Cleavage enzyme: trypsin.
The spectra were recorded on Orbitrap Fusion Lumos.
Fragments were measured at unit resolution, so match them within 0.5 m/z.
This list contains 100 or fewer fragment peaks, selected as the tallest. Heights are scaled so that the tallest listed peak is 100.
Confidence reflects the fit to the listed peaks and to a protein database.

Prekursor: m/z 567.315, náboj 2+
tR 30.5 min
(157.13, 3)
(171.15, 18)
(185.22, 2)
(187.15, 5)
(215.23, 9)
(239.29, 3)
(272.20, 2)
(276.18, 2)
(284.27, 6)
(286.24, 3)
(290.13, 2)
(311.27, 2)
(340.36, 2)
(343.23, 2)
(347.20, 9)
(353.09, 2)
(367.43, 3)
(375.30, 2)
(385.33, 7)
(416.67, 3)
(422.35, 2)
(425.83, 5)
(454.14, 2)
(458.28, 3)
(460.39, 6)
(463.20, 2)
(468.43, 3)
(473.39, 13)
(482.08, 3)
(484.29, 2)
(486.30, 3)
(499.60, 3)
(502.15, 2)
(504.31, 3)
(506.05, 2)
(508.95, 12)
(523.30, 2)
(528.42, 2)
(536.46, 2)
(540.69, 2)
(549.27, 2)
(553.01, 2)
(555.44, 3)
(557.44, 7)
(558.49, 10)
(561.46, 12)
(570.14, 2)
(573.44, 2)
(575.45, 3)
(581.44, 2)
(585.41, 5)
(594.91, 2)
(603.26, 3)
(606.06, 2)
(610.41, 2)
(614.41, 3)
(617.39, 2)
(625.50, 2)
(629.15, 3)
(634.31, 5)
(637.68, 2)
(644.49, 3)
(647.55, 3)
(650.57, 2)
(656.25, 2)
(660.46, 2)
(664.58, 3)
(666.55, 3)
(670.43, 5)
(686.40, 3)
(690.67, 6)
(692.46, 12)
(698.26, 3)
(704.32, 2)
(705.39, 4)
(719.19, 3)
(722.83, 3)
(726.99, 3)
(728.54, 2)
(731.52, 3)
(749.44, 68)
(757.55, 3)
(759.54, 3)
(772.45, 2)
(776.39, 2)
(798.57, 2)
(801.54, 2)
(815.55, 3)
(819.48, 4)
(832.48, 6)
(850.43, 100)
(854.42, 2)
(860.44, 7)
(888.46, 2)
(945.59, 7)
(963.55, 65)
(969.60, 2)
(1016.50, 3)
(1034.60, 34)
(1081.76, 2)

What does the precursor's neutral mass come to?
1132.615 Da, the result of (m/z minus 1.00728) times 2.

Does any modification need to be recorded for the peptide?
Nope.

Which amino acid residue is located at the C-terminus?
K, that is, lysine.

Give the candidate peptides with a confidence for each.
VALTGMTIAEK (very high)

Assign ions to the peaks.
171.15 is b2 | 276.18 is y2 | 284.27 is b3 | 347.20 is y3 | 385.33 is b4 | 460.39 is y4 | 473.39 is y9-H2O++ | 508.95 is y10-H2O++ | 555.44 is b6-H2O | 558.49 is parent-H2O++ | 561.46 is y5 | 692.46 is y6 | 731.52 is y7-H2O | 749.44 is y7 | 759.54 is a8 | 832.48 is y8-H2O | 850.43 is y8 | 945.59 is y9-H2O | 963.55 is y9 | 1016.50 is y10-H2O | 1034.60 is y10